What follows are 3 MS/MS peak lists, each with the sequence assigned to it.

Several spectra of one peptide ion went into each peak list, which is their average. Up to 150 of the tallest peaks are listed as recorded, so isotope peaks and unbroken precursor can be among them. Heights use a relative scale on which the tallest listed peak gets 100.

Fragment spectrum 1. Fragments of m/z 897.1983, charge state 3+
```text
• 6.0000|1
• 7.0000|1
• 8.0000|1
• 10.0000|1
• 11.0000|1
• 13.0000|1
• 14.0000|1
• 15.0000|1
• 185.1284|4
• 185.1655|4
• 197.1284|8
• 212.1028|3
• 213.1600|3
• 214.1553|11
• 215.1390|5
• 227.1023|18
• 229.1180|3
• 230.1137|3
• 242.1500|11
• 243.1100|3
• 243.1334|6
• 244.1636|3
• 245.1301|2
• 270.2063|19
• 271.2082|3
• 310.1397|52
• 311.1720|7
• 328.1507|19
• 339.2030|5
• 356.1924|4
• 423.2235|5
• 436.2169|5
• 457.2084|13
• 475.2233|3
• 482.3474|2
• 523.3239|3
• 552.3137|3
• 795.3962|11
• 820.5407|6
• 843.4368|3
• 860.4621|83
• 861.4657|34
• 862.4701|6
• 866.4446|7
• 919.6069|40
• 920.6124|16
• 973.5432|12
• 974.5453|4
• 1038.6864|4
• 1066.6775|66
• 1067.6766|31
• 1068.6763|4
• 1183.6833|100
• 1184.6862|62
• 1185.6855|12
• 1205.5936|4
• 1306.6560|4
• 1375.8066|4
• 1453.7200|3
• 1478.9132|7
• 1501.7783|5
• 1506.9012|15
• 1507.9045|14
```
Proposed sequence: VLIRQPLVFPETLPLLPALEQFR
Estimated probability: 0.90
Molecular formula: C129H209N31O31 | Source protein: UPF0053 protein YegH (yegH, P76389) | Position in protein: 370-392 | Stretches of unproven order: V1-L2, I3-R4, Q5-L7, P10-L13, P14-L15, P17-R23
Explained peaks:
| m/z | ion |
|---|---|
| 185.1284 | internal AL |
| 185.1655 | a2 |
| 197.1284 | internal TL-H2O |
| 213.1600 | b2 |
| 215.1390 | internal TL |
| 227.1023 | internal PE |
| 243.1334 | internal LE |
| 245.1301 | internal FP |
| 310.1397 | internal PET-H2O |
| 328.1507 | internal PET |
| 339.2030 | internal QPL |
| 475.2233 | internal FPET |
| 482.3474 | b4 |
| 820.5407 | b7 |
| 843.4368 | y7-NH3 |
| 860.4621 | y7 |
| 861.4657 | y7 iso1 |
| 862.4701 | y7 iso2 |
| 919.6069 | b8 |
| 920.6124 | b8 iso1 |
| 973.5432 | y8 |
| 974.5453 | y8 iso1 |
| 1038.6864 | a9 |
| 1066.6775 | b9 |
| 1067.6766 | b9 iso1 |
| 1068.6763 | b9 iso2 |
| 1183.6833 | y10 |
| 1184.6862 | y10 iso1 |
| 1185.6855 | y10 iso2 |
| 1375.8066 | b12-H2O |
| 1478.9132 | a13 |
| 1506.9012 | b13 |
| 1507.9045 | b13 iso1 |

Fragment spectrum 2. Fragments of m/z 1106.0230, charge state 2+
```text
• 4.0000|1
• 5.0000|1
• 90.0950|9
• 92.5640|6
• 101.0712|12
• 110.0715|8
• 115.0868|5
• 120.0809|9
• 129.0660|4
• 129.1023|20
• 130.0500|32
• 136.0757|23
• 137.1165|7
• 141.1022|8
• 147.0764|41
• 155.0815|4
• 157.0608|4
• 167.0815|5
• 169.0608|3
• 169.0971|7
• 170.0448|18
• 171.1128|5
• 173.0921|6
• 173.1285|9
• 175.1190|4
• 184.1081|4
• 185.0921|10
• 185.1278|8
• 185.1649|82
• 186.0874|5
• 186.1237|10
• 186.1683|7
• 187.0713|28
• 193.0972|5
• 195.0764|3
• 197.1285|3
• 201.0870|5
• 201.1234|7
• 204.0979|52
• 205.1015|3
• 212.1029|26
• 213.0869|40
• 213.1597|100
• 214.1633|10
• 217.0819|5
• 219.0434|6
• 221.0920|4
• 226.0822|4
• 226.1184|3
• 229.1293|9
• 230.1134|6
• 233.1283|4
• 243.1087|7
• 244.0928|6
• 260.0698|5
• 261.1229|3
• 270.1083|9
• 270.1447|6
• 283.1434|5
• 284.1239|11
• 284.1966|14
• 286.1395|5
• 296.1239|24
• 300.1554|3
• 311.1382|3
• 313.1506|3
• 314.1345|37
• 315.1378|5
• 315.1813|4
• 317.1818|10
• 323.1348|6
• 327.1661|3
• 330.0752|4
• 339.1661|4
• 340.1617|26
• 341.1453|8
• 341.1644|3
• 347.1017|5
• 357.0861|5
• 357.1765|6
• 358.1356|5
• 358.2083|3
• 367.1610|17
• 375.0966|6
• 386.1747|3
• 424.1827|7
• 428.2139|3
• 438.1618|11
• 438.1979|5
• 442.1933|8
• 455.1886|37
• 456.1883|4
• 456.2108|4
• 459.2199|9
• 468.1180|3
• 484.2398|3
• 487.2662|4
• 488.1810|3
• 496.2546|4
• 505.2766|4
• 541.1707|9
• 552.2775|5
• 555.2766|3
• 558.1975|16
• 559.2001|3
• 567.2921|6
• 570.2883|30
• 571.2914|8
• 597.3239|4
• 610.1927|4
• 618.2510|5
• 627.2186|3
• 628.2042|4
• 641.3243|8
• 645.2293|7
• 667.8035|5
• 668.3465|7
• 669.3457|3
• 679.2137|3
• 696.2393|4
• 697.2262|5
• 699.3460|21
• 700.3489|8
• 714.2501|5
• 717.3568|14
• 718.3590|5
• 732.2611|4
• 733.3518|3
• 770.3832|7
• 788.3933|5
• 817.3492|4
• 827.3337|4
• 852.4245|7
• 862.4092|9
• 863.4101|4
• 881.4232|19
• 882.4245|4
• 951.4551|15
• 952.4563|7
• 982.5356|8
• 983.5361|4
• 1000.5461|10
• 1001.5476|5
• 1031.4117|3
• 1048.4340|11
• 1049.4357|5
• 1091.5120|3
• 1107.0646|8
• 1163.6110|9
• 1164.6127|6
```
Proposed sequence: VLAPDTAGKFYPNQDCSSLGQ
Estimated probability: 0.90
Molecular formula: C96H147N25O33S | Source protein: Lipoprotein NlpE (nlpE, P40710) | Position in protein: 216-236 | Stretches of unproven order: V1-L2, P4-T6, A7-F10, P12-S18
Explained peaks:
| m/z | ion |
|---|---|
| 101.0712 | immonium Q |
| 120.0809 | immonium F |
| 129.0660 | y1-H2O |
| 130.0500 | y1-NH3 |
| 136.0757 | immonium Y |
| 147.0764 | y1 |
| 185.1649 | a2 |
| 186.0874 | y2-H2O |
| 186.1683 | a2 iso1 |
| 187.0713 | y2-NH3 |
| 204.0979 | y2 |
| 205.1015 | y2 iso1 |
| 212.1029 | internal TAG-H2O |
| 213.1597 | b2 |
| 214.1633 | b2 iso1 |
| 230.1134 | internal TAG |
| 284.1239 | internal APD |
| 284.1966 | b3 |
| 296.1239 | internal PDT-H2O |
| 300.1554 | y3-NH3 |
| 314.1345 | internal PDT |
| 315.1378 | internal PDT iso1 |
| 317.1818 | y3 |
| 340.1617 | internal PNQ |
| 341.1644 | internal PNQ iso1 |
| 347.1017 | internal QDC |
| 358.1356 | internal NQD |
| 358.2083 | internal TAGK |
| 442.1933 | internal PDTAG |
| 455.1886 | internal PNQD |
| 456.1883 | internal PNQD iso1 |
| 496.2546 | internal GKFY |
| 558.1975 | internal PNQDC |
| 559.2001 | internal PNQDC iso1 |
| 570.2883 | internal PDTAGK |
| 571.2914 | internal PDTAGK iso1 |
| 597.3239 | b6 |
| 645.2293 | internal PNQDCS |
| 982.5356 | b10-H2O |
| 983.5361 | b10-H2O iso1 |
| 1000.5461 | b10 |
| 1001.5476 | b10 iso1 |
| 1031.4117 | y10-NH3 |
| 1048.4340 | y10 |
| 1049.4357 | y10 iso1 |
| 1163.6110 | b11 |
| 1164.6127 | b11 iso1 |

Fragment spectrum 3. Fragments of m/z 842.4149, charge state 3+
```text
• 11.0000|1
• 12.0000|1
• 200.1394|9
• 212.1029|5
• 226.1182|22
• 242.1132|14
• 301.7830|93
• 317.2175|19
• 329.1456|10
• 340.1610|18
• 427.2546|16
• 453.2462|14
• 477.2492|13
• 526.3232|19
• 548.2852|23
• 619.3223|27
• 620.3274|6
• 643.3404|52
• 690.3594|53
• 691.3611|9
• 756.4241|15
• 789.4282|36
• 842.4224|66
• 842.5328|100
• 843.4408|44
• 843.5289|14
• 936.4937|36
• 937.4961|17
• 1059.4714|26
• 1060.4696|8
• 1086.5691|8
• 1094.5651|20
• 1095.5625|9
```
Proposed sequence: VGTGGDGSNSINISTASAFVAAAC[+57.0215]GLK
Estimated probability: 0.90
Molecular formula: C105H173N31O39S | Source protein: Bifunctional protein TrpGD (trpGD, P00904) | Position in protein: 277-303 | Stretches of unproven order: V1-N12, I13-A16, S17-A18, G25-K27
Explained peaks:
| m/z | ion |
|---|---|
| 317.2175 | y3 |
| 477.2492 | y4 |
| 548.2852 | y5 |
| 619.3223 | y6 |
| 620.3274 | y6 iso1 |
| 690.3594 | y7 |
| 691.3611 | y7 iso1 |
| 789.4282 | y8 |
| 842.4224 | p³⁺ |
| 936.4937 | y9 |
| 937.4961 | y9 iso1 |
| 1059.4714 | b12 |
| 1060.4696 | b12 iso1 |
| 1094.5651 | y11 |
| 1095.5625 | y11 iso1 |

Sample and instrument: This sample is of Escherichia coli origin. Fragmentation was carried out by HCD.